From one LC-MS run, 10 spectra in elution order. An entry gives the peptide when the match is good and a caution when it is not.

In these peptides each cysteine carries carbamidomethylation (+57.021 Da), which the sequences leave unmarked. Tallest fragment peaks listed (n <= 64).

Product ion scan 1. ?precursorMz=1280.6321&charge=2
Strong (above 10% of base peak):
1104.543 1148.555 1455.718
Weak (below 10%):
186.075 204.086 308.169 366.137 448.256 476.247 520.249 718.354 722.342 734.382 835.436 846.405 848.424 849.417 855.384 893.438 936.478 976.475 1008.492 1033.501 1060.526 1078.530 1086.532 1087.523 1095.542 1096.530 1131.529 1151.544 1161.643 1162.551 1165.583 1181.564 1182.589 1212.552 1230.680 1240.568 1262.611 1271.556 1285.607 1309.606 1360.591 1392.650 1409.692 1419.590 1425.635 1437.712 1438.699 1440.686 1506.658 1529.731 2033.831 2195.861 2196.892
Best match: NTFHQYSVKLGHPDTLNQGEFK
Match confidence: 90%
Calculated mass: 2559.2506 Da
Source protein: Protein S100-A9 (S100A9, P06702)
Cleavage: one end was not made by the enzyme
Ions assigned: 1455.718 is y13 | 1148.555 is y10 | 1438.699 is y13-NH3 | 1437.712 is y13-H2O | 936.478 is y8 | 722.342 is y6 | 1060.526 is b19-H2O^2+ | 1285.607 is y11 | 1087.523 is b9-H2O | 308.169 is int LGH | 835.436 is y7 | 1131.529 is y10-NH3 | 1033.501 is y9-H2O

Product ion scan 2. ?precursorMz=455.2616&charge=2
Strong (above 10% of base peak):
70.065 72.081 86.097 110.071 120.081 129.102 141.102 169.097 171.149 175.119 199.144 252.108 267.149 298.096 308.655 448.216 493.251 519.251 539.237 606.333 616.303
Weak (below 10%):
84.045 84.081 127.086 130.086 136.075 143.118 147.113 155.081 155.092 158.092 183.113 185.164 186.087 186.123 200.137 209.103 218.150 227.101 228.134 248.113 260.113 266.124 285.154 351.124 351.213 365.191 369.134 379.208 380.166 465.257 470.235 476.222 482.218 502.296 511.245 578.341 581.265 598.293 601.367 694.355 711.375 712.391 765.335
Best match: VVLGAHNLS
Match confidence: 30%
Ions assigned: 72.081 is imm(V) | 171.149 is a2 | 86.097 is imm(L/I) | 110.071 is imm(H) | 199.144 is b2 | 711.375 is y7 | 379.208 is int LGAH | 266.124 is int GAH | 470.235 is y4 | 598.293 is y6 | 380.166 is int GAHN | 365.191 is int HNL | 694.355 is y7-NH3 | 581.265 is y6-NH3

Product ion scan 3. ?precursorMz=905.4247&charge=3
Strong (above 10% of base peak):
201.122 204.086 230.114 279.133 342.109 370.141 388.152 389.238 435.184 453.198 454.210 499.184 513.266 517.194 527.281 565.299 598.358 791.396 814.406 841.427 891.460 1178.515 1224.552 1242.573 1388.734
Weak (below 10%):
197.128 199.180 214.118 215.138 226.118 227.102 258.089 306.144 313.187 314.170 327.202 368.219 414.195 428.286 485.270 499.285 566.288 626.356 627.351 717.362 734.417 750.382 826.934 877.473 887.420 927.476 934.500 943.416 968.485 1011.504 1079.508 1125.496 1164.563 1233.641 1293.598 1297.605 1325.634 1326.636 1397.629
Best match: TKPIWTRNPDDITNEEYGEFCK isolated at M+1
Match confidence: 60%
Ions assigned: 1242.573 is y20^2+ | 454.210 is y3 | 891.460 is b15^2+ | 499.285 is b8^2+ | 626.356 is b5 | 1297.605 is y21-H2O^2+ | 826.934 is b14^2+ | 327.202 is b3

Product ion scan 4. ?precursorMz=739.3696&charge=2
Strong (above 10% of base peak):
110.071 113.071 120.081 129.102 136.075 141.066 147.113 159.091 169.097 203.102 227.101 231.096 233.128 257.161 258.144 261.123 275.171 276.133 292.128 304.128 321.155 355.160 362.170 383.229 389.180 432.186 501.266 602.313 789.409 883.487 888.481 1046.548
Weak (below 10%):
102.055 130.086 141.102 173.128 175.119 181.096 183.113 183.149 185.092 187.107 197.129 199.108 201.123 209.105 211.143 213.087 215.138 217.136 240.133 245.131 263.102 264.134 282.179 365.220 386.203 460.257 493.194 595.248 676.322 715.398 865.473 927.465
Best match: [Carbamyl]-PYQYPALTPEQK
Match confidence: 90%
Calculated mass: 1476.7249 Da
Source protein: Fructose-bisphosphate aldolase A (ALDOA, P04075)
Ions assigned: 141.066 is b1 | 501.266 is y4 | 883.487 is y8 | 304.128 is b2 | 136.075 is imm(Y) | 113.071 is a1 | 276.133 is a2 | 432.186 is b3 | 602.313 is y5 | 275.171 is y2 | 389.180 is int QYP | 258.144 is y2-NH3 | 129.102 is y1-H2O | 292.128 is int YQ | 1046.548 is y9 | 355.160 is int PEQ | 147.113 is y1 | 169.097 is int PA | 257.161 is y2-H2O | 227.101 is int PE | 233.128 is int YP-CO | 261.123 is int YP | 383.229 is int PALT | 595.248 is b4 | 282.179 is int PAL | 130.086 is y1-NH3 | 199.108 is int TP | 264.134 is int YQ-CO | 865.473 is y8-H2O | 215.138 is int LT | 715.398 is y6 | 141.102 is int PA-CO | 181.096 is int TP-H2O | 386.203 is y3-H2O | 197.129 is int LT-H2O | 102.055 is imm(E)

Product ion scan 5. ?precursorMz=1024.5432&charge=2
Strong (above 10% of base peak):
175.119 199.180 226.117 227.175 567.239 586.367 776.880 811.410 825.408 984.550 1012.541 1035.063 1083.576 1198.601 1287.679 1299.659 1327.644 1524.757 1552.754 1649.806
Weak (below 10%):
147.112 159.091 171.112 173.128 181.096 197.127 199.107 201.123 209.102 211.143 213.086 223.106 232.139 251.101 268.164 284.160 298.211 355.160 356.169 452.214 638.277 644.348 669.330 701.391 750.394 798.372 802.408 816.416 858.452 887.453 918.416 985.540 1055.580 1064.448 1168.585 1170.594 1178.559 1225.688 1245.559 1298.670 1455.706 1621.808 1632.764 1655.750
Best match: ILATPPQEDAPS[Formyl]VDIANIR
Match confidence: 85%
Calculated mass: 2047.0586 Da
Source protein: Transketolase (TKT, P29401)
Ions assigned: 825.408 is y15^2+ | 1012.541 is y9 | 1649.806 is y15 | 586.367 is y5 | 1083.576 is y10 | 1552.754 is y14 | 227.175 is b2 | 199.180 is a2 | 1198.601 is y11 | 567.239 is int PPQED | 1327.644 is y12 | 175.119 is y1 | 226.117 is int PQ | 776.880 is y14^2+ | 298.211 is b3 | 638.277 is int PPQEDA | 452.214 is int PPQE | 1455.706 is y13 | 171.112 is int TP-CO | 701.391 is y6 | 355.160 is int PQE | 181.096 is int TP-H2O | 199.107 is int TP | 213.086 is int PS[Formyl]

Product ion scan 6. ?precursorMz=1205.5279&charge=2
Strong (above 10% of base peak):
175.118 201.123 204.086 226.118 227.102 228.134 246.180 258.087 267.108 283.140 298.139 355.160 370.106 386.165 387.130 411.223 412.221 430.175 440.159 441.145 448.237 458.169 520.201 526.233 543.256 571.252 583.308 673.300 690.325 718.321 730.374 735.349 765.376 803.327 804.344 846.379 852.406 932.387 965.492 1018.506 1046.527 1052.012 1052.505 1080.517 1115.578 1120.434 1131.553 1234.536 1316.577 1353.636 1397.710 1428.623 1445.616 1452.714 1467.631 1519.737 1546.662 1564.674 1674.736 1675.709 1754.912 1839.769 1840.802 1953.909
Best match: CPEALFQPSFLGMESCGIHET
Match confidence: 99%
Calculated mass: 2409.0439 Da
Cleavage: one end was not made by the enzyme
Ions assigned: 1564.674 is y14 | 387.130 is b3 | 458.169 is b4 | 571.252 is b5 | 298.139 is int PEA | 543.256 is a5 | 386.165 is y3 | 1120.434 is y10 | 1675.709 is y15-NH3 | 803.327 is y7 | 690.325 is a6 | 718.321 is b6 | 258.087 is b2 | 411.223 is int PEAL | 1839.769 is y16 | 430.175 is a4 | 1546.662 is y14-H2O | 846.379 is b7 | 1674.736 is y15-H2O | 1467.631 is y13 | 440.159 is b4-H2O | 932.387 is y8

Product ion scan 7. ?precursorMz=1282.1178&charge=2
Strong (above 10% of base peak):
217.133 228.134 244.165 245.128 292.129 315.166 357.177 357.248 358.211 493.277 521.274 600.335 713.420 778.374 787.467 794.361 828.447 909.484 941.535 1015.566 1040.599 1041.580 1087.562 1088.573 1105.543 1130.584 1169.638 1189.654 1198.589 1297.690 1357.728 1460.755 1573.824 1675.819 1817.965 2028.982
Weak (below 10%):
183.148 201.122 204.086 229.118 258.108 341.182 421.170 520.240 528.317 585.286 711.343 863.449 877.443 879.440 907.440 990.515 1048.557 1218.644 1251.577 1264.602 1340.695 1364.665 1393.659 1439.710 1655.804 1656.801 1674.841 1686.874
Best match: TPGTWNHITDQIGMFSFTGLNPK isolated at M+1
Match confidence: 90%
Calculated mass: 2561.2373 Da
Source protein: Aspartate aminotransferase, cytoplasmic (GOT1, P17174)
Ions assigned: 358.211 is y3 | 244.165 is y2 | 357.177 is b4 | 1198.589 is y11 | 228.134 is a3 | 794.361 is b7 | 1364.665 is b12 | 1656.801 is y15 isotope | 863.449 is y8 | 341.182 is y3-NH3 | 907.440 is b8 | 879.440 is a8 | 1655.804 is y15 | 1439.710 is y13 | 1251.577 is b11 | 528.317 is y5 | 711.343 is b13^2+

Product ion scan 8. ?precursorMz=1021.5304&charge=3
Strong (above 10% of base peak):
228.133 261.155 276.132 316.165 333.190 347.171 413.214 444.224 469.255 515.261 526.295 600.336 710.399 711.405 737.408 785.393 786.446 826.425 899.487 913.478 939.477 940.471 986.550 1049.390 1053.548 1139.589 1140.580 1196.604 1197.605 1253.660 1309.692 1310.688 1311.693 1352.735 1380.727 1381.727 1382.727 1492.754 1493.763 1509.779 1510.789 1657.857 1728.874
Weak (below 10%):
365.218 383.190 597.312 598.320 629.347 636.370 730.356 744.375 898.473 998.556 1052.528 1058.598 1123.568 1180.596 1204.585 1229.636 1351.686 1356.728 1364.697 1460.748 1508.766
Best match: no reliable match

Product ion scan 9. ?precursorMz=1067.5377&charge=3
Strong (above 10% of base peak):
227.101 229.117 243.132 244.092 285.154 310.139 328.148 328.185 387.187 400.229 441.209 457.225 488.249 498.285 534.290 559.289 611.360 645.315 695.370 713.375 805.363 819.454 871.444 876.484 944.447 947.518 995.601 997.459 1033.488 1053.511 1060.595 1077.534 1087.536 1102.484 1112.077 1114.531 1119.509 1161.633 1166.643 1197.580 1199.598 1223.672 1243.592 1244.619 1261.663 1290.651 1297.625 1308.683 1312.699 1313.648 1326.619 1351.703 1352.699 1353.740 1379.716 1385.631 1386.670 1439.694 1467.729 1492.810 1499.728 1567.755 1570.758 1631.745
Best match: VLDELTLTRTDLEMQIESLNEELAYMK isolated at M+3
Match confidence: 90%
Calculated mass: 3196.5883 Da
Source protein: Keratin, type I cytoskeletal 12 (KRT12, Q99456)
Ions assigned: 1326.619 is y11 | 1197.580 is y10 | 1439.694 is y12 | 997.459 is y8 | 328.185 is b3 | 441.209 is y3 | 1567.755 is y13 | 871.444 is b15-NH3^2+ | 457.225 is b4

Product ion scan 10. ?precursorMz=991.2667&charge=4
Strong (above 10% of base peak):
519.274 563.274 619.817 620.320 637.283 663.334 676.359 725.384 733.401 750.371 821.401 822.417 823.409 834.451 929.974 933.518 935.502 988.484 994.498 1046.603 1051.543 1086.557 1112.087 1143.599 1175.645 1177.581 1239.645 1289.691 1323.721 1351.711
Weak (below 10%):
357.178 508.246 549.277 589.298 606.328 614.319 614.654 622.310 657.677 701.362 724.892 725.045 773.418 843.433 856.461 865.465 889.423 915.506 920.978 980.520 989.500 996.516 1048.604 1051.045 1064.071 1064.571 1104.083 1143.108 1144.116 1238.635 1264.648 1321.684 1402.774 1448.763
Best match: SGNTFRPEVHLLPPPSEELALNELVTLTCLARGFSP
Match confidence: 90%
Calculated mass: 3961.0408 Da
Cleavage: one end was not made by the enzyme
Ions assigned: 1351.711 is b12 | 620.320 is b17^3+ | 994.498 is b18^2+ | 676.359 is b12^2+ | 1086.557 is b20^2+ | 563.274 is b10^2+ | 637.283 is int PPPSEE | 619.817 is b11^2+ | 1323.721 is a12 | 929.974 is b17^2+ | 1051.543 is b19^2+ isotope | 663.334 is b18^3+ | 988.484 is b9 | 1239.645 is b11 isotope | 1051.045 is b19^2+ | 1264.648 is b23^2+ | 1238.635 is b11 | 865.465 is b16^2+ | 1448.763 is b13 | 724.892 is b13^2+ | 357.178 is int LNE | 889.423 is b8 | 856.461 is b16-H2O^2+ | 843.433 is b23^3+ | 1143.108 is b21^2+ | 920.978 is b17-H2O^2+ | 1321.684 is y12 | 773.418 is b14^2+

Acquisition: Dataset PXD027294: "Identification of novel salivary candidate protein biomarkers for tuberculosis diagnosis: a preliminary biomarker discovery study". The sample was prepared from Homo sapiens. Salivary proteins methanol/chloroform precipitated, FASP trypsin digestion, C18 desalting; nanoLC C18 (60 min 6-40% acetonitrile gradient) on Q Exactive Orbitrap, top-10 data-dependent acquisition, positive mode. Sample conditions: material: saliva. The digestion used trypsin. Recorded with HCD fragmentation (instrument: Q Exactive).